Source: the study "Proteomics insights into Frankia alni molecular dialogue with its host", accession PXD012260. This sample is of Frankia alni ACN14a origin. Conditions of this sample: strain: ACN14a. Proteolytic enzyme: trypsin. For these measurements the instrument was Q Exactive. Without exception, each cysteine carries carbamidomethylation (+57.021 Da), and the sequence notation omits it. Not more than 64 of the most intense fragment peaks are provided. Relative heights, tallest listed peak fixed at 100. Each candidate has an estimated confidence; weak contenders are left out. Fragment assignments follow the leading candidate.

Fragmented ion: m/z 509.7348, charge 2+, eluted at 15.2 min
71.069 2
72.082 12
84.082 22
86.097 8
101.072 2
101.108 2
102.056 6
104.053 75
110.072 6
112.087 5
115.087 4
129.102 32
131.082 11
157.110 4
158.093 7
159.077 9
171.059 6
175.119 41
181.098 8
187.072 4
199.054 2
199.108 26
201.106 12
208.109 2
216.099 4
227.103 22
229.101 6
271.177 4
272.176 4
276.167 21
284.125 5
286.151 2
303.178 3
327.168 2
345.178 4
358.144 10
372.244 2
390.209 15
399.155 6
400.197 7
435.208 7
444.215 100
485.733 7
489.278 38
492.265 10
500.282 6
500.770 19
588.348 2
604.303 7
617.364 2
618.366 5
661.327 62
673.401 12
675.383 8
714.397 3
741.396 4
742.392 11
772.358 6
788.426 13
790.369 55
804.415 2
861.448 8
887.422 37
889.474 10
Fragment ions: [(175.119, "y1"), (303.178, "y2"), (390.209, "y3"), (489.278, "y4"), (604.303, "y5"), (661.327, "y6"), (790.369, "y7"), (887.422, "y8"), (444.215, "y8²⁺"), (229.101, "b2"), (358.144, "b3"), (157.110, "y1-H2O"), (158.093, "y1-NH3"), (286.151, "y2-NH3"), (772.358, "y7-H2O"), (435.208, "y8-H2O²⁺"), (201.106, "a2"), (159.077, "internal EG-CO"), (187.072, "internal EG"), (199.108, "internal PE-CO"), (216.099, "internal SQ"), (227.103, "internal PE"), (284.125, "internal PEG"), (72.082, "immonium V"), (101.072, "immonium Q"), (102.056, "immonium E"), (104.053, "immonium M"), (112.087, "immonium R-NH3")]
Top hit: MPEGDVSQR, probability 99%
Calculated monoisotopic mass: 1017.4549 Da
Explained intensity: 68%
Backbone bonds with an ion: 8 of 8
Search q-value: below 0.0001
Measured neutral mass: 1017.455 Da
Stretches of unproven order: none